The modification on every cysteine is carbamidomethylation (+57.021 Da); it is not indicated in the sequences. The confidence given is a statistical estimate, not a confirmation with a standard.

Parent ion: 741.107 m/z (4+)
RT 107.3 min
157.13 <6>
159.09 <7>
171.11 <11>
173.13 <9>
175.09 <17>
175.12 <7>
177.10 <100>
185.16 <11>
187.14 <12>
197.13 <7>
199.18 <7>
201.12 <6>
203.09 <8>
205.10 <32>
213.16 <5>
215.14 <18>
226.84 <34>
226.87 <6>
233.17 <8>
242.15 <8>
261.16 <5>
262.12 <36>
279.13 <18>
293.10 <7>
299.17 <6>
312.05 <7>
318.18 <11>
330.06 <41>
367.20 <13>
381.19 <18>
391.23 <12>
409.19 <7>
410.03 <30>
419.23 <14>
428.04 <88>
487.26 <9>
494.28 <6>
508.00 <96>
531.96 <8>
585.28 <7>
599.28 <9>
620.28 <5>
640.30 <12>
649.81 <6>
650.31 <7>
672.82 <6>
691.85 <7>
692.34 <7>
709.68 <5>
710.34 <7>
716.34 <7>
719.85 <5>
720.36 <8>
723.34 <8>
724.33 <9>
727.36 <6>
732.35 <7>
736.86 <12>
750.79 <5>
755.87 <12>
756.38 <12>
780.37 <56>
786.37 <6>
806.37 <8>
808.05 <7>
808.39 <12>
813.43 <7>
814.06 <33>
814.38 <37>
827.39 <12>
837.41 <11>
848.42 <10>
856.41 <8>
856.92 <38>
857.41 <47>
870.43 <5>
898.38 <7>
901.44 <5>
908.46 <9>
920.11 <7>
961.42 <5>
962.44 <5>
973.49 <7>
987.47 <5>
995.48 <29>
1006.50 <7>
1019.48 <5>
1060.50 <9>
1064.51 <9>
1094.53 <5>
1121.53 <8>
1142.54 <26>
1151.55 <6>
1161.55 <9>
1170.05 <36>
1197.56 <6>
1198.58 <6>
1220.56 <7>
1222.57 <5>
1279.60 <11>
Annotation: 177.10 (a(2)), 780.37 (y(21)^3), 1170.05 (y(21)^2), 262.12 (b(3)), 814.06 (y(22)^3), 205.10 (b(2)), 995.48 (y(9)), 1142.54 (y(10)), 381.19 (a(4)), 419.23 (int(GFIT)), 367.20 (y(3)), 736.86 (p-NH3^4), 640.30 (y(11)^2), 827.39 (b(23)^3), 1279.60 (y(11)), 318.18 (int(GFI)), 837.41 (y(7)), 908.46 (y(8)), 1161.55 (y(21)-NH3^2), 724.33 (y(6)), 720.36 (b(7)), 1121.53 (y(20)^2), 409.19 (b(4)), 1220.56 (y(22)^2), 1006.50 (y(18)^2), 710.34 (b(14)-NH3^2), 901.44 (b(17)-H2O^2), 870.43 (y(15)^2), 709.68 (y(19)^3), 1222.57 (b(12))
Ranking:
1. GFGFITPDDGSKDVFVHFSAIQNDGYK [high]
Calculated mass: 2960.3981 Da; Intensity explained: 38%; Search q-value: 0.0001; Organism: Escherichia coli; Residues the ladder does not order: G1-F2, G10-K12, D13-V16, Q22-N23, G25-K27

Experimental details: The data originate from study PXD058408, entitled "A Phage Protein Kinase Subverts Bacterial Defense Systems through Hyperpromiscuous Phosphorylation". The sample was taken from Escherichia coli. Experimental condition: material: cells. enzyme=trypsin. MS/MS fragmentation: HCD.